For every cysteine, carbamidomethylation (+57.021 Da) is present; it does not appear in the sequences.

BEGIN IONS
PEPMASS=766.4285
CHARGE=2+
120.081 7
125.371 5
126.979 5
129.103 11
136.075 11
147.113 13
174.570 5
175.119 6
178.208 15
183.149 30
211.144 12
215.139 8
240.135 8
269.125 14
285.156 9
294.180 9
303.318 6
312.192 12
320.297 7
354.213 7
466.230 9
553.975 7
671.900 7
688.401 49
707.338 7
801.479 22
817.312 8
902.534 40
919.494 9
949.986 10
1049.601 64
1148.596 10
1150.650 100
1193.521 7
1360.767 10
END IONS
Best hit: GNPLTFTLGSGQVIK
Confidence: near certain
Mods: none
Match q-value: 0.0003
Residues whose order the peaks leave open: G1-N2, G9-I14
Peak assignments:
1150.650  y11
1049.601  y10
688.401  y7
902.534  y9
183.149  internal PL-CO
801.479  y8
269.125  b3
147.113  y1
211.144  internal PL
312.192  internal PLT
129.103  y1-H2O
1360.767  y13
285.156  internal GQV
294.180  internal PLT-H2O
466.230  b5-NH3
215.139  internal LT
120.081  immonium F
671.900  y13-H2O²⁺

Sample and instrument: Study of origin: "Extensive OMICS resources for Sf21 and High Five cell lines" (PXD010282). The study's record names Spodoptera frugiperda and Trichoplusia ni. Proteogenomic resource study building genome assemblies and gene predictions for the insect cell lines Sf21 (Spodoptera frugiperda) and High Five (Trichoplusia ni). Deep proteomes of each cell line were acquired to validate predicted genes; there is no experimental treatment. Enzymatic digestion was performed using trypsin. Processing: isotope clusters collapsed and converted to charge 1; other peaks left as measured.